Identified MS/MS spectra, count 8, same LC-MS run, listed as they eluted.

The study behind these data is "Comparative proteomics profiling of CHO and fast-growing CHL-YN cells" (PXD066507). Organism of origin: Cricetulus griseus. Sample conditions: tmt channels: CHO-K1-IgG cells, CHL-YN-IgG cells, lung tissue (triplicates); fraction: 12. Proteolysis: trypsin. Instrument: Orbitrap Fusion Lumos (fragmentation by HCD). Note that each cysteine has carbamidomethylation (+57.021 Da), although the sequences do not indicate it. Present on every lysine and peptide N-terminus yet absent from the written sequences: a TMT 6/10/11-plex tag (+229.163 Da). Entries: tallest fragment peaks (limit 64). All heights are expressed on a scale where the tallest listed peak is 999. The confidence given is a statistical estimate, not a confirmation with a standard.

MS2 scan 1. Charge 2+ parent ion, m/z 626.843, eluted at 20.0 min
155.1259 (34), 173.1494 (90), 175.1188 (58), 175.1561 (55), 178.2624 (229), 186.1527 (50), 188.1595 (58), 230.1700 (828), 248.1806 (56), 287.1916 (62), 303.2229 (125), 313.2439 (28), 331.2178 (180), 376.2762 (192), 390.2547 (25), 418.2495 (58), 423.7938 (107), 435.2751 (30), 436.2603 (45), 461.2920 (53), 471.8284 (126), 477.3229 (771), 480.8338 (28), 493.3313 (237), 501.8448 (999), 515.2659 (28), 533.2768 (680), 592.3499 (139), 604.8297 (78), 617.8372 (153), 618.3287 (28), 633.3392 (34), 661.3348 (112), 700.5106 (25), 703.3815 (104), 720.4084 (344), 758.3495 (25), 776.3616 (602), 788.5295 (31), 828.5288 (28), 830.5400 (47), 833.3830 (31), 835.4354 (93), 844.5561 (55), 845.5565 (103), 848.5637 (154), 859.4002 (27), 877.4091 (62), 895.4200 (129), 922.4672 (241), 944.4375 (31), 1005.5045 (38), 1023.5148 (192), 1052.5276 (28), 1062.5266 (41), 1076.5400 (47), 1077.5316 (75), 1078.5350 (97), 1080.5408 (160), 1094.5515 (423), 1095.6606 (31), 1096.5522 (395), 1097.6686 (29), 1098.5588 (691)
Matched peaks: {"376.2762": "y1", "477.3229": "y2", "592.3499": "y3", "720.4084": "y4", "835.4354": "y5", "922.4672": "y6", "331.2178": "b1", "418.2495": "b2", "533.2768": "b3", "661.3348": "b4", "776.3616": "b5", "877.4091": "b6", "703.3815": "y4-NH3", "515.2659": "b3-H2O", "758.3495": "b5-H2O", "859.4002": "b6-H2O", "303.2229": "a1", "390.2547": "a2", "633.3392": "a4", "617.8372": "parent-H2O++", "618.3287": "parent-NH3++", "230.1700": "intact tag"}
Potential peptides: {"TSDQDTK": "confident, 99%"}
Bond coverage: 6 of 6
Protein's organism: Cricetulus griseus
Measured neutral mass: 1251.671 Da

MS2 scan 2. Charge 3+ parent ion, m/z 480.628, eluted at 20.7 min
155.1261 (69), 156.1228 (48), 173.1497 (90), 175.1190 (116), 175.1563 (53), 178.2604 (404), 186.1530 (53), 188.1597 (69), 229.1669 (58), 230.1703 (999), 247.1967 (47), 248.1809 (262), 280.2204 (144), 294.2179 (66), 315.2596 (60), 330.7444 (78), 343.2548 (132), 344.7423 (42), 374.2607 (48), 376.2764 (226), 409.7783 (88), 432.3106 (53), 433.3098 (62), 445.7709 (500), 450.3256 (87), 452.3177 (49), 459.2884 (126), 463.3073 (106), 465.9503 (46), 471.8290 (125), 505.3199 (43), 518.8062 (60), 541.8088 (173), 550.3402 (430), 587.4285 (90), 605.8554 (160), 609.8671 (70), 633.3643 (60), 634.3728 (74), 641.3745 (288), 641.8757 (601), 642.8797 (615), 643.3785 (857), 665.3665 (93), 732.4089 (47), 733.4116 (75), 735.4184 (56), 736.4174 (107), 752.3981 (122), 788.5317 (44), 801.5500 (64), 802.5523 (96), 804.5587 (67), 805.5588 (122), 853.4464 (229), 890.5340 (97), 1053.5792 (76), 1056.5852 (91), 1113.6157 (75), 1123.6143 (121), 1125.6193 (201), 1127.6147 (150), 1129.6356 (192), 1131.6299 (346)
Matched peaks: {"376.2764": "y1", "463.3073": "y2", "550.3402": "y3", "665.3665": "y4", "752.3981": "y5", "853.4464": "y6", "587.4285": "b1", "294.2179": "b1++", "344.7423": "b2++", "890.5340": "b4", "445.7709": "b4++", "230.1703": "intact tag"}
Potential peptides: {"KTSDSSK": "confident, 99%"}
Bond coverage: 6 of 6
Measured neutral mass: 1438.862 Da

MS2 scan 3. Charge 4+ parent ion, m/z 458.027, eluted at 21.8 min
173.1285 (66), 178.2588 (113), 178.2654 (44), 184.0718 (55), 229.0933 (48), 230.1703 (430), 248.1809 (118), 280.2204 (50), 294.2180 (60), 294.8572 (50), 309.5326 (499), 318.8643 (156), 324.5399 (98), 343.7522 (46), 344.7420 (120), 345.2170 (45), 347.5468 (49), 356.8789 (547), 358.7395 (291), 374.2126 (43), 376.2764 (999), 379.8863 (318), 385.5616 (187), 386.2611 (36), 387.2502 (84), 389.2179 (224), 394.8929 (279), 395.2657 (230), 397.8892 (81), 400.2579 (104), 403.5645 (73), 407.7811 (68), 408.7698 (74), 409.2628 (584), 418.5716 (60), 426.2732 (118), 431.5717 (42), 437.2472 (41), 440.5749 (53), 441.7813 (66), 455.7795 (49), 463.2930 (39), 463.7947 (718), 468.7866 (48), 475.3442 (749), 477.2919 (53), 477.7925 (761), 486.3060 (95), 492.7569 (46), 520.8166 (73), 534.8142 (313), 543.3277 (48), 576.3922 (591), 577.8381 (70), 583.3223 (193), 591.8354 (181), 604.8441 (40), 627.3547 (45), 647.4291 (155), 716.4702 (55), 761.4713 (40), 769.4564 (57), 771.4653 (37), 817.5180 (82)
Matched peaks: {"376.2764": "y1", "475.3442": "y2", "576.3922": "y3", "647.4291": "y4", "761.4713": "y5", "294.2180": "b1++", "716.4702": "b2", "358.7395": "b2++", "817.5180": "b3", "409.2628": "b3++", "477.7925": "b4++", "318.8643": "b4+++", "534.8142": "b5++", "356.8789": "b5+++", "591.8354": "b6++", "394.8929": "b6+++", "627.3547": "b7++", "418.5716": "b7+++", "400.2579": "b3-H2O++", "468.7866": "b4-H2O++", "583.3223": "b6-NH3++", "229.0933": "internal-NN", "230.1703": "intact tag"}
Potential peptides: {"KETHNNATVK": "confident, 99%"}
Bond coverage: 9 of 9
Measured neutral mass: 1828.079 Da

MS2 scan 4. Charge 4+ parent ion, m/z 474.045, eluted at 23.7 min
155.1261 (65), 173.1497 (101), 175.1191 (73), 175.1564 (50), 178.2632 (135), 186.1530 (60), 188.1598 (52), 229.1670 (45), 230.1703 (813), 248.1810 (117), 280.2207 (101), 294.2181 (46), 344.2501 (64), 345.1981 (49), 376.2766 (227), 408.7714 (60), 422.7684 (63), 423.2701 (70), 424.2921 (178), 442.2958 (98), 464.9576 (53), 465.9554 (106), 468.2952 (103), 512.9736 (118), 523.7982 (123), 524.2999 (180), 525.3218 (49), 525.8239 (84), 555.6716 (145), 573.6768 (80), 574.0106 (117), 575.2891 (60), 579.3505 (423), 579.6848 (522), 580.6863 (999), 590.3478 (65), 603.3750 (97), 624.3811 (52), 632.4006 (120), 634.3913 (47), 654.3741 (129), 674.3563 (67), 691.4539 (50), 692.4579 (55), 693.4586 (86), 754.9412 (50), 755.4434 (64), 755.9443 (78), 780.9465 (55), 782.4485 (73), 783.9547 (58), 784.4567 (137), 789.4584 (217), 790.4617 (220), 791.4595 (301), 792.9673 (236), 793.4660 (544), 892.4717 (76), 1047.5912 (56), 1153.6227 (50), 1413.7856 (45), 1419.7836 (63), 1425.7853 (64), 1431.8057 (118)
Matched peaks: {"376.2766": "y1", "424.2921": "y3++", "525.3218": "y5++", "294.2181": "b1++", "422.7684": "b4++", "523.7982": "b6++", "230.1703": "intact tag"}
Potential peptides: {"KGAESDNKK": "probable, 90%"}
Bond coverage: 4 of 8
Measured neutral mass: 1892.151 Da

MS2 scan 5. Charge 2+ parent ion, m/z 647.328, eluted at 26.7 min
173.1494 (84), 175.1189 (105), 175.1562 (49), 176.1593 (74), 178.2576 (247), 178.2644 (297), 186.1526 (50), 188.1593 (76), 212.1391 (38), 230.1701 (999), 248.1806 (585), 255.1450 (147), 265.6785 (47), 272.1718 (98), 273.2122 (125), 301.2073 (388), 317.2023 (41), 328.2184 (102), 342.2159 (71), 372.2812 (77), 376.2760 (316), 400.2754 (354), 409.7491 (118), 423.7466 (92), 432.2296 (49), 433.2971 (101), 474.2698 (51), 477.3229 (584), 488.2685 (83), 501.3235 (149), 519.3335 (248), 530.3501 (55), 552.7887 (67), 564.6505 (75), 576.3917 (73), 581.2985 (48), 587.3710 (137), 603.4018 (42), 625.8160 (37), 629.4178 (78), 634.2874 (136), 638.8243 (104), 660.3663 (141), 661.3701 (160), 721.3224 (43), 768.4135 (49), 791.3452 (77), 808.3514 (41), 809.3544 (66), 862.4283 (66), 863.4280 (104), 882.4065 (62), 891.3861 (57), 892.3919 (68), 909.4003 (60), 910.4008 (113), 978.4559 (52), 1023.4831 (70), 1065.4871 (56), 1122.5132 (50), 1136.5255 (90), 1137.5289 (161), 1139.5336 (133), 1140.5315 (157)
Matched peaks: {"175.1189": "y1", "272.1718": "y2", "660.3663": "y6", "862.4283": "y8", "317.2023": "b1", "432.2296": "b2", "634.2874": "b4", "721.3224": "b5", "808.3514": "b6", "909.4003": "b7", "255.1450": "y2-NH3", "891.3861": "b7-H2O", "230.1701": "intact tag"}
Potential peptides: {"SDSDSSTLPR": "probable, 90%"}
Bond coverage: 8 of 9
Measured neutral mass: 1292.641 Da

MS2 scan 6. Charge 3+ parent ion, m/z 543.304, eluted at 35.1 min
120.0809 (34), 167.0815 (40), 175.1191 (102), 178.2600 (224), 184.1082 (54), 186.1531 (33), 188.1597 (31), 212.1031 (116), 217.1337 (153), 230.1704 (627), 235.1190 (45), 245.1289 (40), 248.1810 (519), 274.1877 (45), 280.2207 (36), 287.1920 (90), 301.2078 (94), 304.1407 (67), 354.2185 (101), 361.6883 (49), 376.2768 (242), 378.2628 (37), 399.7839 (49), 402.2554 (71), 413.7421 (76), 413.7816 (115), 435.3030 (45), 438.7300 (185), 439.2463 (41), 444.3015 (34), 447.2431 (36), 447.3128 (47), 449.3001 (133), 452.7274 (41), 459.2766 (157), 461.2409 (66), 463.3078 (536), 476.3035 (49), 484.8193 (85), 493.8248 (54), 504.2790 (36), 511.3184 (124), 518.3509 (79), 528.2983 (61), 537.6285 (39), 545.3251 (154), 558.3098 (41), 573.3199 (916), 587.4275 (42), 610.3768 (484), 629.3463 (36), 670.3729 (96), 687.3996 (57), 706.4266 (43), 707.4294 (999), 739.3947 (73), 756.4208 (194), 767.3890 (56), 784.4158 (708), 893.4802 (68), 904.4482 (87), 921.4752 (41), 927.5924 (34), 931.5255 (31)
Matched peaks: {"376.2768": "y1", "463.3078": "y2", "610.3768": "y3", "707.4294": "y4", "354.2185": "y4++", "528.2983": "y7++", "301.2078": "b1", "402.2554": "b2", "459.2766": "b3", "573.3199": "b4", "670.3729": "b5", "784.4158": "b6", "921.4752": "b7", "461.2409": "b7++", "413.7421": "y5-H2O++", "767.3890": "b6-NH3", "904.4482": "b7-NH3", "452.7274": "b7-NH3++", "545.3251": "a4", "756.4208": "a6", "893.4802": "a7", "537.6285": "parent-NH3+++", "184.1082": "internal-NP-CO", "212.1031": "internal-NP", "217.1337": "internal-PF-CO", "235.1190": "internal-HP", "245.1289": "internal-PF", "120.0809": "immonium F", "230.1704": "intact tag"}
Potential peptides: {"ATGNPNHPFSK": "confident, 99%"}
Bond coverage: 10 of 10
Measured neutral mass: 1626.890 Da

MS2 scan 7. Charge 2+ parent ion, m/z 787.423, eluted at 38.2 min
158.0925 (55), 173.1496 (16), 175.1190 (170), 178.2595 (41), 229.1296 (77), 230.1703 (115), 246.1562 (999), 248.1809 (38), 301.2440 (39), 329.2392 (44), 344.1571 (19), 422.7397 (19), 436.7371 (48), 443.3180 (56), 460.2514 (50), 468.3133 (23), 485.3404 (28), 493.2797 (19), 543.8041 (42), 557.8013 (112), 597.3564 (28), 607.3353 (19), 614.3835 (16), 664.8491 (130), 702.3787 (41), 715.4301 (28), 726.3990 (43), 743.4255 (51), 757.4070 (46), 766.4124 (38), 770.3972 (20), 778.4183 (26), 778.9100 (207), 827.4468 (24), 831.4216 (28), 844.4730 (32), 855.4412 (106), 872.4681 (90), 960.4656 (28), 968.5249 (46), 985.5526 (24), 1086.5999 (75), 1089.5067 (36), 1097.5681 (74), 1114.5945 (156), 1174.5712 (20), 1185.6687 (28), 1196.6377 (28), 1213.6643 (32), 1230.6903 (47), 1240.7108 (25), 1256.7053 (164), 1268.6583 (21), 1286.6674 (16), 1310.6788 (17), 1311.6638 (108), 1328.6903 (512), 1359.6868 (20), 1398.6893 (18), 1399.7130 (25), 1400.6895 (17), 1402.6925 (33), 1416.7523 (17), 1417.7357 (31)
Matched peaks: {"175.1190": "y1", "246.1562": "y2", "460.2514": "y4", "702.3787": "y6", "831.4216": "y7", "960.4656": "y8", "1089.5067": "y9", "329.2392": "b1", "485.3404": "b2", "614.3835": "b3", "743.4255": "b4", "872.4681": "b5", "436.7371": "b5++", "985.5526": "b6", "493.2797": "b6++", "1114.5945": "b7", "557.8013": "b7++", "1213.6643": "b8", "607.3353": "b8++", "1328.6903": "b9", "664.8491": "b9++", "158.0925": "y1-NH3", "229.1296": "y2-NH3", "344.1571": "y3-NH3", "468.3133": "b2-NH3", "597.3564": "b3-NH3", "726.3990": "b4-NH3", "855.4412": "b5-NH3", "968.5249": "b6-NH3", "1097.5681": "b7-NH3", "1196.6377": "b8-NH3", "1310.6788": "b9-H2O", "1311.6638": "b9-NH3", "301.2440": "a1", "715.4301": "a4", "844.4730": "a5", "1086.5999": "a7", "1185.6687": "a8", "778.4183": "parent-H2O++", "778.9100": "parent-NH3++", "230.1703": "intact tag"}
Potential peptides: {"VREEEIEVDAR": "confident, 99%"}
Bond coverage: 10 of 10
Measured neutral mass: 1572.831 Da

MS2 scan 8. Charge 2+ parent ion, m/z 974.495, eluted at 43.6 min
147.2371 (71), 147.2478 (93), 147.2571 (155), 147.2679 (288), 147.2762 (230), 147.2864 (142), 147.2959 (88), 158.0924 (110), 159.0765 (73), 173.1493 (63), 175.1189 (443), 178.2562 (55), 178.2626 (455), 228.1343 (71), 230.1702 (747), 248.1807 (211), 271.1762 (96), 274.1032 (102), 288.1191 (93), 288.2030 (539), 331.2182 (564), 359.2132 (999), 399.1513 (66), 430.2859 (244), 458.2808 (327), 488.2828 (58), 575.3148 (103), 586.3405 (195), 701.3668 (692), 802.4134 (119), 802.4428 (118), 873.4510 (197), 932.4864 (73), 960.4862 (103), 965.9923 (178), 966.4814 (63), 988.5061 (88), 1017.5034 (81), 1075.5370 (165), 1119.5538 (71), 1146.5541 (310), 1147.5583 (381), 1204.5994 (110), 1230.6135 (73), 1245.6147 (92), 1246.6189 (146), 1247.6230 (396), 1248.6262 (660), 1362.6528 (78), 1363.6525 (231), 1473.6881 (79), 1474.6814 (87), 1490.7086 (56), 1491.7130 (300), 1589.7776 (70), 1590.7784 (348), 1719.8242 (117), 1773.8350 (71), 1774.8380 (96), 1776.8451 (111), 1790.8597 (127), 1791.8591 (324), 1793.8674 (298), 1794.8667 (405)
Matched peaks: {"175.1189": "y1", "288.2030": "y2", "488.2828": "y4", "575.3148": "y5", "802.4428": "y7", "988.5061": "y9", "1075.5370": "y10", "1247.6230": "y12", "1362.6528": "y13", "1490.7086": "y14", "1589.7776": "y15", "359.2132": "b1", "458.2808": "b2", "586.3405": "b3", "701.3668": "b4", "802.4134": "b5", "873.4510": "b6", "960.4862": "b7", "1017.5034": "b8", "1146.5541": "b9", "1245.6147": "b10", "158.0924": "y1-NH3", "271.1762": "y2-NH3", "1473.6881": "y14-NH3", "331.2182": "a1", "430.2859": "a2", "932.4864": "a7", "159.0765": "internal-AS", "228.1343": "internal-VQ", "274.1032": "internal-SGE", "288.1191": "internal-DTA", "230.1702": "intact tag", "1147.5583": "b9 isotope", "1474.6814": "y14-NH3 isotope"}
Potential peptides: {"EVQDTASGEVQSAELR": "confident, 99%"}
Bond coverage: 14 of 15
Protein's organism: Cricetulus griseus
Measured neutral mass: 1946.975 Da